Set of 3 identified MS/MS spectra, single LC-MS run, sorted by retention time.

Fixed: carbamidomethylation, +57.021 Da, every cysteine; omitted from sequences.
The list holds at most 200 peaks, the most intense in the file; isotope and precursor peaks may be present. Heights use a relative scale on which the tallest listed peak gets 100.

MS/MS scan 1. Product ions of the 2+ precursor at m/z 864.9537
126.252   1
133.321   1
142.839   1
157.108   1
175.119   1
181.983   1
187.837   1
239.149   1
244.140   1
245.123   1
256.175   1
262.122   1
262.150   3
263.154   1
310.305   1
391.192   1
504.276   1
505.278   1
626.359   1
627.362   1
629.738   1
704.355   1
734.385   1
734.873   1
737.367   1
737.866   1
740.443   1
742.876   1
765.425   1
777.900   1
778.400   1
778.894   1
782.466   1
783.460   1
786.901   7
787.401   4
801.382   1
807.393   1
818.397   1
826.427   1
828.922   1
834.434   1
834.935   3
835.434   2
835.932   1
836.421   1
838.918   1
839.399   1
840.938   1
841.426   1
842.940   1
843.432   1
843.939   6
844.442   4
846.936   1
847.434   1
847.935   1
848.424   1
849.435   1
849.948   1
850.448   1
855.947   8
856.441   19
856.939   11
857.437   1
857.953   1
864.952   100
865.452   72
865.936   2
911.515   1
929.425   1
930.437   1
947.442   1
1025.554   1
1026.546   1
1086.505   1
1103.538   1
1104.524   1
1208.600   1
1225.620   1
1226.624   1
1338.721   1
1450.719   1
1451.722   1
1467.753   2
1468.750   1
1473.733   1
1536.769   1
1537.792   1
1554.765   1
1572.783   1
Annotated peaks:
157.108  y1-H2O
175.119  y1
239.149  b2-NH3
244.140  y2-H2O
245.123  y2-NH3
256.175  b2
262.150  y2
263.154  y2 isotope
391.192  y3
504.276  y4
505.278  y4 isotope
626.359  b5
627.362  b5 isotope
704.355  y6
734.385  b12++
737.367  y12++
737.866  y12++ isotope
765.425  b6-NH3
777.900  b13++
778.400  b13++ isotope
782.466  b6
801.382  y7-NH3
818.397  y7
855.947  prec-H2O++
856.441  prec-NH3++
856.939  prec-NH3++ isotope
857.437  prec-NH3++ 2nd isotope
864.952  prec++
865.452  prec++ isotope
911.515  b7
929.425  y8-H2O
947.442  y8
1025.554  b8
1086.505  y9-NH3
1103.538  y9
1208.600  b10-NH3
1225.620  b10
1226.624  b10 isotope
1338.721  b11
1450.719  b12-NH3
1451.722  b12-NH3 isotope
1467.753  b12
1468.750  b12 isotope
1473.733  y12
1536.769  b13-H2O
1554.765  b13
Shortlist:
1) VRQLERENAELESR, 0.99
PTMs: none | Formula: C70H121N25O26 | Theoretical neutral mass: 1727.8915 Da | Precursor error: +0.8 ppm | Cleavages seen: 9 of 13 | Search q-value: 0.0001 | Protein: Keratin, type I cuticular Ha6 (KRT36, O76013) | Stretches of unproven order: V1-R2, Q3-E5, A9-E10

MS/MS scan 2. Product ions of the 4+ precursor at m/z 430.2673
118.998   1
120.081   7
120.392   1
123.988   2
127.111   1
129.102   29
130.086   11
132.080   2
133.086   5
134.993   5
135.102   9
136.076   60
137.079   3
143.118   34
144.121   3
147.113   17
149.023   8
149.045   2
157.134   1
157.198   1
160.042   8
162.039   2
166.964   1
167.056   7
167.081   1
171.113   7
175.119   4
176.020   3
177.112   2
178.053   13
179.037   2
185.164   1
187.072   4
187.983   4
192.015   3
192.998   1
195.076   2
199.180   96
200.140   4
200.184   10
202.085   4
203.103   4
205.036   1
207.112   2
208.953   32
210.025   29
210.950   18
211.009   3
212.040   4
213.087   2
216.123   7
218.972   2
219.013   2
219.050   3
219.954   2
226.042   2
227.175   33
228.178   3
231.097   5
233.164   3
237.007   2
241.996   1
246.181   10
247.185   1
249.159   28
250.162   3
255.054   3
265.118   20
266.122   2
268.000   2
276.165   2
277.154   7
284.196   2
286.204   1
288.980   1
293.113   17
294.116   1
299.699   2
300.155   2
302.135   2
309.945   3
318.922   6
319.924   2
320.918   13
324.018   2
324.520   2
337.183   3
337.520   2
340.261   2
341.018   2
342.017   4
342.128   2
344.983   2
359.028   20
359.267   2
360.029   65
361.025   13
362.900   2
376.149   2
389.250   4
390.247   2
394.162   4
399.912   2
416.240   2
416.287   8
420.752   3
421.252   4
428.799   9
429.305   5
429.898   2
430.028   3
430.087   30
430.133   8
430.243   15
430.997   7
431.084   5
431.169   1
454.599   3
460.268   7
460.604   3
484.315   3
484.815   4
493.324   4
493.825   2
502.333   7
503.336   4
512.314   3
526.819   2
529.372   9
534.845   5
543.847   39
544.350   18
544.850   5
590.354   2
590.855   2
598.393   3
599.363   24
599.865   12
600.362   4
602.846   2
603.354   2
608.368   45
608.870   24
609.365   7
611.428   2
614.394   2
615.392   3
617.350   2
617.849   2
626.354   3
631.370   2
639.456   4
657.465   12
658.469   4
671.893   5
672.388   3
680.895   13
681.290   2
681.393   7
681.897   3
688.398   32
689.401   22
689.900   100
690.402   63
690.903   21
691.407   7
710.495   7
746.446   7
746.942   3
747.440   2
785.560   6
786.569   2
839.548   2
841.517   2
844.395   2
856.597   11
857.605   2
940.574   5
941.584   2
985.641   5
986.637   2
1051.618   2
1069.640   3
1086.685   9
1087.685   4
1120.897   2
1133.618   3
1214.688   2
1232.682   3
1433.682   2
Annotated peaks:
129.102  y1-H2O
130.086  y1-NH3
136.076  imm(Y)
137.079  imm(Y) isotope
143.118  internal IG-CO
144.121  internal IG-CO isotope
147.113  y1
171.113  internal IG
199.180  a2
200.140  internal AK
200.184  a2 isotope
203.103  internal ET-CO
213.087  internal ET-H2O
227.175  b2
228.178  b2 isotope
231.097  internal ET
246.181  y2
247.185  y2 isotope
249.159  internal IY-CO
250.162  internal IY-CO isotope
265.118  internal YE-CO
266.122  internal YE-CO isotope
277.154  internal IY
284.196  internal IGL
286.204  y8+++
293.113  internal YE
294.116  internal YE isotope
302.135  internal TEA
340.261  b3
359.267  y3
362.900  y10+++
376.149  internal YET-H2O
394.162  internal YET
416.287  y4
460.268  y12+++
460.604  y12+++ isotope
484.315  y9-H2O++
484.815  y9-NH3++
493.324  y9++
493.825  y9++ isotope
529.372  y5
534.845  y10-H2O++
543.847  y10++
544.350  y10++ isotope
544.850  y10++ 2nd isotope
599.363  y11-H2O++
599.865  y11-H2O++ isotope
600.362  y11-H2O++ 2nd isotope
608.368  y11++
608.870  y11++ isotope
657.465  y6
658.469  y6 isotope
680.895  y12-H2O++
681.393  y12-H2O++ isotope
681.897  y12-H2O++ 2nd isotope
689.900  y12++
690.402  y12++ isotope
690.903  y12++ 2nd isotope
691.407  y12++ 3rd isotope
746.446  y13++
746.942  y13++ isotope
747.440  y13++ 2nd isotope
785.560  y7
786.569  y7 isotope
856.597  y8
857.605  y8 isotope
985.641  y9
986.637  y9 isotope
1086.685  y10
1087.685  y10 isotope
Shortlist:
1) LLIYETEAKKIGLVK, 0.99
PTMs: none | Formula: C81H140N18O22 | Theoretical neutral mass: 1717.0390 Da | Precursor error: +0.7 ppm | Cleavages seen: 13 of 14 | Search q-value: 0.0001 | Stretches of unproven order: none

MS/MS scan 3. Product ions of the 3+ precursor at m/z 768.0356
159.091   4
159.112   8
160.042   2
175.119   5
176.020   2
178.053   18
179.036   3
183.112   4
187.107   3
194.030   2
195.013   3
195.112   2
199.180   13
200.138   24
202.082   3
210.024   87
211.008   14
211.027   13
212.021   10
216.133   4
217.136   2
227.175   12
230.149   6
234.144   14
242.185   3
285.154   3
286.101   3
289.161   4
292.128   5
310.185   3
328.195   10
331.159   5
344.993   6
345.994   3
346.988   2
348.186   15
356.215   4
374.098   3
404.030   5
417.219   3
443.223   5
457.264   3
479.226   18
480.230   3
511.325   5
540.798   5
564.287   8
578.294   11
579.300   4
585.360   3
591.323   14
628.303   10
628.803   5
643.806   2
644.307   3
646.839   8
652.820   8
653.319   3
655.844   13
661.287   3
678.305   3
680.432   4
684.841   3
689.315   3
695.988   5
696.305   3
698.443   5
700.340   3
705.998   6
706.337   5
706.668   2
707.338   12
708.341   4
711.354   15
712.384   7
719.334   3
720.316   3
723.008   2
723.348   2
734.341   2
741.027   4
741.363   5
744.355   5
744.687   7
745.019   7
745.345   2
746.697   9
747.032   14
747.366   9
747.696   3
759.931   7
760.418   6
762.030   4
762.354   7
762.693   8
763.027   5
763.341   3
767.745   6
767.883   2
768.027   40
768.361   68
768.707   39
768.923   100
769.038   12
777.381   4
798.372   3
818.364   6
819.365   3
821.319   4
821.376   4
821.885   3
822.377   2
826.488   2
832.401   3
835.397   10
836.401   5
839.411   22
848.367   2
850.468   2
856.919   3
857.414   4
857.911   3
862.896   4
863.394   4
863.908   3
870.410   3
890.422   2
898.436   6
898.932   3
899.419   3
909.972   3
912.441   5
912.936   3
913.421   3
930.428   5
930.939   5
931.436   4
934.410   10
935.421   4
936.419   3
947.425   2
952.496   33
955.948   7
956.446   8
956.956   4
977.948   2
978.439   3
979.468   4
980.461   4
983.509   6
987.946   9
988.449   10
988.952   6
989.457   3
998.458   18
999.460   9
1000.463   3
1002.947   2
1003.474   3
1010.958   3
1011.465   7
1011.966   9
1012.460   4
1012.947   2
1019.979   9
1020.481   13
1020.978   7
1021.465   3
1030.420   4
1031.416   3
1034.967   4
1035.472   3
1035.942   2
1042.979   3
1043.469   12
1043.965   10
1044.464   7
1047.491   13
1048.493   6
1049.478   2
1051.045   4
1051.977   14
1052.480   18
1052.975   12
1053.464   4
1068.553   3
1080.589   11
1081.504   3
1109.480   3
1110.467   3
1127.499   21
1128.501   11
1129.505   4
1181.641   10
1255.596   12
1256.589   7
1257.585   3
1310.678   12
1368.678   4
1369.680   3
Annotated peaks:
183.112  b2-NH3
200.138  b2
216.133  y2-H2O
234.144  y2
310.185  b3-H2O
328.195  b3
331.159  y3-NH3
348.186  y3
443.223  b4
479.226  y4
480.230  y4 isotope
578.294  y5
579.300  y5 isotope
628.303  y10++
628.803  y10++ isotope
643.806  b11-H2O++
644.307  b11-NH3++
652.820  b11++
653.319  b11++ isotope
661.287  b6
684.841  y11++
707.338  y6
708.341  y6 isotope
734.341  b12++
744.355  y18+++
744.687  y18+++ isotope
745.019  y18+++ 2nd isotope
746.697  prec-CH4SO+++
747.032  prec-CH4SO+++ isotope
747.366  prec-CH4SO+++ 2nd isotope
747.696  prec-CH4SO+++ 3rd isotope
762.030  prec-H2O+++
762.354  prec-NH3+++
762.693  prec-NH3+++ isotope
763.027  prec-NH3+++ 2nd isotope
768.027  prec+++
768.361  prec+++ isotope
798.372  b13++
818.364  y7-NH3
819.365  y7-NH3 isotope
821.319  b7
835.397  y7
836.401  y7 isotope
856.919  y14++
857.414  y14++ isotope
857.911  y14++ 2nd isotope
862.896  b14++
863.394  b14++ isotope
870.410  b8-CH4SO
898.436  y15-CH4SO++
898.932  y15-CH4SO++ isotope
912.441  b15++
912.936  b15++ isotope
930.428  y15++
934.410  b8
935.421  b8 isotope
936.419  b8 2nd isotope
955.948  y16-CH4SO++
956.446  y16-CH4SO++ isotope
956.956  y16-CH4SO++ 2nd isotope
977.948  b16++
987.946  y16++
988.449  y16++ isotope
988.952  y16++ 2nd isotope
989.457  y16++ 3rd isotope
998.458  y8
999.460  y8 isotope
1000.463  y8 2nd isotope
1019.979  y17-CH4SO++
1020.481  y17-CH4SO++ isotope
1020.978  y17-CH4SO++ 2nd isotope
1034.967  b17++
1035.472  b17++ isotope
1042.979  y17-H2O++
1043.469  y17-NH3++
1043.965  y17-NH3++ isotope
1044.464  y17-NH3++ 2nd isotope
1047.491  b9
1048.493  b9 isotope
1051.977  y17++
1052.480  y17++ isotope
1052.975  y17++ 2nd isotope
1109.480  y9-H2O
1110.467  y9-NH3
1127.499  y9
1128.501  y9 isotope
1129.505  y9 2nd isotope
1255.596  y10
1256.589  y10 isotope
1257.585  y10 2nd isotope
1368.678  y11
1369.680  y11 isotope
Shortlist:
1) AKQDM[+15.9949]ACLLKEYQEVMNSK, 0.99
PTMs: oxidation on M5 | Formula: C96H160N26O33S3 | Theoretical neutral mass: 2301.0803 Da | Precursor error: +2.0 ppm | Cleavages seen: 17 of 18 | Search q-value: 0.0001 | Stretches of unproven order: S18-K19
Probably mixed in: LLETKLQFFQNR/2 at m/z 768.93, with y1 175.119, b2 227.175, y2 289.161, b3 356.215, y3 417.219, b4 457.264, y4 564.287, b5 585.360, b6 698.443, y5 711.354, y6 839.411, y7 952.496, y8 1080.589, y9 1181.641, y10 1310.678

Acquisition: Organisms in this study: Homo sapiens and Mus musculus. Digest: trypsin. Data acquired on Q Exactive.